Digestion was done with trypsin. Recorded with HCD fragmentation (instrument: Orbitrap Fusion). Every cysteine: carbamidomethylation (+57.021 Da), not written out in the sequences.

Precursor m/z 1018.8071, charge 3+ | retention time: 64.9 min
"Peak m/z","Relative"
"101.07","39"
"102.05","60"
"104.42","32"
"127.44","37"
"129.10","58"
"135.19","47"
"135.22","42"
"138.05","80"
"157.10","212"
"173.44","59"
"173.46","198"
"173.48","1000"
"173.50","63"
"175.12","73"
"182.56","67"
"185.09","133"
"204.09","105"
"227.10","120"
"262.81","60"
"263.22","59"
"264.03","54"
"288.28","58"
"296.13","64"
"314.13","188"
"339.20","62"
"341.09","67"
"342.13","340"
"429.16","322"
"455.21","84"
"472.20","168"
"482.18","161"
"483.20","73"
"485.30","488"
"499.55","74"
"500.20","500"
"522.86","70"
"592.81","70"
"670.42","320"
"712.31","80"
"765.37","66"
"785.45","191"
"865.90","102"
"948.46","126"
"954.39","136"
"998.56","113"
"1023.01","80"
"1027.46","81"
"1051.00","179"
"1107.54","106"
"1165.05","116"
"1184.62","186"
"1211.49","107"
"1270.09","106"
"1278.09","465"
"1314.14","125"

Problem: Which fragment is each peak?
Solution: Q immonium = 101.07, E immonium = 102.05, y1-H2O = 129.10, a2 = 157.10, b2 = 185.09, PE internal = 227.10, b3-H2O = 296.13, b3 = 314.13, PLQ internal = 339.20, PED internal = 342.13, b4 = 429.16, PEDI internal = 455.21, a5 = 472.20, b5-H2O = 482.18, y4 = 485.30, b5 = 500.20, y11++ = 592.81, y6 = 670.42, y7 = 785.45, y16++ = 865.90, b9 = 954.39, y9 = 998.56, y20++ = 1051.00, y21++ = 1107.54, y22++ = 1165.05, y11 = 1184.62, b12 = 1211.49, y24++ = 1278.09

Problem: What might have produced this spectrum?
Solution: SPEDAPEDIGAELSDTQDGENVDGKPLQK, secure, 99%

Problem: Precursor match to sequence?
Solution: Error in ppm: +1.5 (calculated m/z 1018.8056).

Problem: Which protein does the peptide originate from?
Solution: A-kinase anchor 12-like isoform X1 (ROHU_036451, A0A498NCA7), residues 13 to 41.

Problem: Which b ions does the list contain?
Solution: b2, b3, b4, b5, b9 and b12.

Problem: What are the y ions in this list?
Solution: y4, y6, y7, y9, y11, y16, y20, y21, y22 and y24.